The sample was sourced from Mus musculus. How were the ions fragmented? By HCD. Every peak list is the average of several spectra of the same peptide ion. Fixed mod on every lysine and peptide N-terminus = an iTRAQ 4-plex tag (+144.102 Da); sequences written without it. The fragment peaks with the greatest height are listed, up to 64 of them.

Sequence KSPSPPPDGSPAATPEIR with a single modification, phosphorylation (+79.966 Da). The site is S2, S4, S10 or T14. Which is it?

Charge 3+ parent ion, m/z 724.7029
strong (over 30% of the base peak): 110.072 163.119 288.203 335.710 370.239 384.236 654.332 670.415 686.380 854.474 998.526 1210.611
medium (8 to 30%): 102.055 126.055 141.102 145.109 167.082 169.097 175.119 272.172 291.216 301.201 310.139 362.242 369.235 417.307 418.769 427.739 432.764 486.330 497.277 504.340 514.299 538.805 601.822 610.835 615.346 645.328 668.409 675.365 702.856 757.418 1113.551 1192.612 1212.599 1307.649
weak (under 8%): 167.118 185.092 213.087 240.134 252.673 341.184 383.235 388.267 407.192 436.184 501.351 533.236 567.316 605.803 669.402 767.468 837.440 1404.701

For b2^2 at 252.673, b3^2 at 301.201 and b2 at 504.340, S4 gives a match and placement on S2 gives none. Ion evidence (y13^2 at 654.332, y10 at 998.526 and y12 at 1210.611) fits S4, not S10. Judged by y13^2 at 654.332, y8 at 854.474 and y12 at 1210.611, the fit is to S4 and not to T14. site: S4 | peptide: KSPS(ph)PPPDGSPAATPEIR.

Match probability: 0.99
Explained peaks: 670.415: b4-H3PO4, 854.474: y8, 335.710: b4-H3PO4^2, 384.236: b5-H3PO4^2, 1210.611: y12, 654.332: y13^2, 998.526: y10, 288.203: y2, 686.380: y6, 514.299: y4, 175.119: y1, 757.418: y7, 145.109: cleaved tag, 167.082: internal SP-H2O, 1307.649: y13, 427.739: y8^2, 504.340: b2, 497.277: y4-NH3, 702.856: y14^2, 1113.551: y11, 538.805: b8-H3PO4^2, 432.764: b6-H3PO4^2, 141.102: internal PA-CO, 615.346: y5, 417.307: b1, 169.097: internal PA, 310.139: internal PPD, 645.328: y13-H2O^2, 102.055: Imm-E, 1192.612: y12-H2O, 610.835: b10-H3PO4^2, 486.330: b2-H2O, 301.201: b3^2, 213.087: internal PD, 240.134: internal PAA, 185.092: internal SP, 567.316: b9-H3PO4^2, 252.673: b2^2, 767.468: b5-H3PO4, 407.192: internal PPPD, 341.184: internal PAAT, 1404.701: y14, 837.440: y8-NH3, 605.803: y12^2